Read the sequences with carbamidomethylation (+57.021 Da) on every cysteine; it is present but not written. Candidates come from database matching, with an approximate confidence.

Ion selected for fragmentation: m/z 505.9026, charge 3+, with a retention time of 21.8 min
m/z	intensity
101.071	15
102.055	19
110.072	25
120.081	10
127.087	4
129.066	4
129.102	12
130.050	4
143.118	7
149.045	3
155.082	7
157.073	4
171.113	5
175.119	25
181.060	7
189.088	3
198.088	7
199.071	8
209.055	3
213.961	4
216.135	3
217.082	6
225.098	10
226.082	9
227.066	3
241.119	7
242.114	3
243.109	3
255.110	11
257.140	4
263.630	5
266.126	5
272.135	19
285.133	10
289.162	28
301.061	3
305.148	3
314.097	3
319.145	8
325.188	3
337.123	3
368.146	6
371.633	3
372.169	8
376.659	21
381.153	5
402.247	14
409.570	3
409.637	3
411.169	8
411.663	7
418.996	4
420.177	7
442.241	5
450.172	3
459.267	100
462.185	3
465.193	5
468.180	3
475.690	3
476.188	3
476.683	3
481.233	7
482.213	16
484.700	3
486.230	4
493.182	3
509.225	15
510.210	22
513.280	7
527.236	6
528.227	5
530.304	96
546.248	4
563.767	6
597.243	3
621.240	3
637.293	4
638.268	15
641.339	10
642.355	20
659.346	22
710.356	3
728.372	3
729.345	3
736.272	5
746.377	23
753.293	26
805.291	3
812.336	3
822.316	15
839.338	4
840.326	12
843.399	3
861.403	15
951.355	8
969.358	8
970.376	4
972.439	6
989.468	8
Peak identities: y1 175.119; y2 289.162; y3 402.247; y4 459.267; y5 530.304; y6 659.346; y7 746.377; y8 861.403; y9 989.468; y10++ 563.767; y11++ 637.293; b2 243.109; b4 527.236; y2-NH3 272.135; y4-NH3 442.241; y5-NH3 513.280; y5-NH3++ 257.140; y6-H2O 641.339; y7-H2O 728.372; y7-NH3 729.345; y8-H2O 843.399; y9-NH3 972.439; y9-H2O++ 486.230; b2-H2O 225.098; b2-NH3 226.082; b3-H2O 372.169; b4-H2O 509.225; b4-NH3 510.210; b5-NH3 638.268; b5-H2O++ 319.145; b6-NH3 753.293; b6-H2O++ 376.659; b7-H2O 839.338; b7-NH3 840.326; b7-H2O++ 420.177; b8-NH3 969.358; b8-H2O++ 484.700; a1 101.071; internal AG 129.066; internal GI-CO 143.118; internal GI 171.113; internal SE-CO 189.088; internal SE-H2O 199.071; internal SE 217.082; internal HQ 266.126; internal FH 285.133; internal HQD 381.153; internal HQDS 468.180; imm. E 102.055; imm. H 110.072; imm. F 120.081
Candidates: {"QNFHQDSEAGINR": "99%"}
Molecular formula: C62H94N22O23
Calculated mass: 1514.6862 Da
Cleavages seen: 11 of 12
Precursor neutral mass: 1514.686 Da

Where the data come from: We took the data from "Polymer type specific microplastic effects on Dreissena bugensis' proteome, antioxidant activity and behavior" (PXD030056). Sample origin: Dreissena rostriformis bugensis. Digestive gland lysed in urea/thiourea/CHAPS buffer, sonicated, reduced, alkylated and trypsin-digested in solution; nano-LC on PepMap C18 (50 cm) with 170 min gradient; Q Exactive HF-X data-dependent acquisition, top 15. Recorded for this sample: material: digestive gland. Digestion protease: trypsin. The data come from Q Exactive HF-X.